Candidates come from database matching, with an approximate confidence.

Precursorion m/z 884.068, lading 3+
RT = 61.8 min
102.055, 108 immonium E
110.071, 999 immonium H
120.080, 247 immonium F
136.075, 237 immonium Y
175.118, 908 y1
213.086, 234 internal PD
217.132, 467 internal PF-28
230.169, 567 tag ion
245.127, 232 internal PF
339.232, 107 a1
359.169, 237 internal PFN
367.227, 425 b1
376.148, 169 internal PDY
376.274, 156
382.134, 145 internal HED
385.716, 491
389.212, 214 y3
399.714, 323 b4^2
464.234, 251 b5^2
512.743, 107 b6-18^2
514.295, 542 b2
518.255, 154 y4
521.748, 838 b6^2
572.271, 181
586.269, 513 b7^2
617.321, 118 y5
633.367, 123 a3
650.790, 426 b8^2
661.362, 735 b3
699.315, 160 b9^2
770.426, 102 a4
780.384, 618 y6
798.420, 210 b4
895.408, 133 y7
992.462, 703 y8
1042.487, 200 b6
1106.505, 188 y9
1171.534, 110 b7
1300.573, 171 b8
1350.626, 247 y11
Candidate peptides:
  (+229.16)-HFFHEDEEPFNPDYVEVDR (almost certain)
Theoretical neutral mass: 2649.1975 Da
Backbone bonds with an ion: 17 of 18
Protein match: Chromodomain-helicase-DNA-binding protein 8 (Chd8, Q09XV5)
Protein's organism: Mus musculus
Order taken from the database: V17-D18

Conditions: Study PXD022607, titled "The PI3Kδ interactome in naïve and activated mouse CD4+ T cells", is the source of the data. Sample origin: Mus musculus. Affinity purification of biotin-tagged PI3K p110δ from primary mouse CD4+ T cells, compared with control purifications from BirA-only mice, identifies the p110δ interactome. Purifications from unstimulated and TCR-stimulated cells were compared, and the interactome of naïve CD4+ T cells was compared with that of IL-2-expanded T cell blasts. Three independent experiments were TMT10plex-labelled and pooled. Recorded for this sample: material: CD4+ T cell blasts; extract: streptavidin affinity purification; mixed: p110δ-AviTag vs control pull-down, unstimulated vs TCR-stimulated. Proteolysis was carried out with trypsin. Fragment spectra were generated by HCD and measured on Q Exactive Plus.